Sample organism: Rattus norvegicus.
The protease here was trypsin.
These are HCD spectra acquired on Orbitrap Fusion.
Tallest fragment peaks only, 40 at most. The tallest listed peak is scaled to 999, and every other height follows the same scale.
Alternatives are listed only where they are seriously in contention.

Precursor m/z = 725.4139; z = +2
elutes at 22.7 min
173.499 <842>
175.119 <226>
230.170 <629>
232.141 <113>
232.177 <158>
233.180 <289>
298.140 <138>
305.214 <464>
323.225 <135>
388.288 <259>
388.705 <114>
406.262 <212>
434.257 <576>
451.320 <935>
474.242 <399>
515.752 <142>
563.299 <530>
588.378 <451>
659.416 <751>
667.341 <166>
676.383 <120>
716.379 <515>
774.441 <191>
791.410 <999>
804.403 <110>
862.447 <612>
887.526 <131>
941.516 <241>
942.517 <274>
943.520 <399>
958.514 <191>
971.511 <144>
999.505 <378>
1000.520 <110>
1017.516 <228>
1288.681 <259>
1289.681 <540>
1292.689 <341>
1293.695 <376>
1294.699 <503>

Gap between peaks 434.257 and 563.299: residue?
The residue mass of glutamate (E) is 129.043, which matches the gap of 129.042.

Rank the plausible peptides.
1. (tmtpro)-EEIDAHK(tmtpro), probability 0.99

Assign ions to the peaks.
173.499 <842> [none]
175.119 <226> [none]
230.170 <629> [none]
232.141 <113> [none]
232.177 <158> [none]
233.180 <289> [none]
298.140 <138> [none]
305.214 <464> [whole tag]
323.225 <135> [none]
388.288 <259> [none]
388.705 <114> [none]
406.262 <212> [a1]
434.257 <576> [b1]
451.320 <935> [y1]
474.242 <399> [none]
515.752 <142> [none]
563.299 <530> [b2]
588.378 <451> [y2]
659.416 <751> [y3]
667.341 <166> [none]
676.383 <120> [b3]
716.379 <515> [none]
774.441 <191> [y4]
791.410 <999> [b4]
804.403 <110> [none]
862.447 <612> [b5]
887.526 <131> [y5]
941.516 <241> [none]
942.517 <274> [none]
943.520 <399> [none]
958.514 <191> [none]
971.511 <144> [a6]
999.505 <378> [b6]
1000.520 <110> [none]
1017.516 <228> [none]
1288.681 <259> [none]
1289.681 <540> [none]
1292.689 <341> [none]
1293.695 <376> [none]
1294.699 <503> [none]

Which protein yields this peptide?
Spectrin beta chain (LOC314251, A6HCB4), residues 1108 to 1114 (not unique: other genes encoding it, 1).

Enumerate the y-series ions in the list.
y1, y2, y3, y4 and y5.

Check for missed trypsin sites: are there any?
It has none.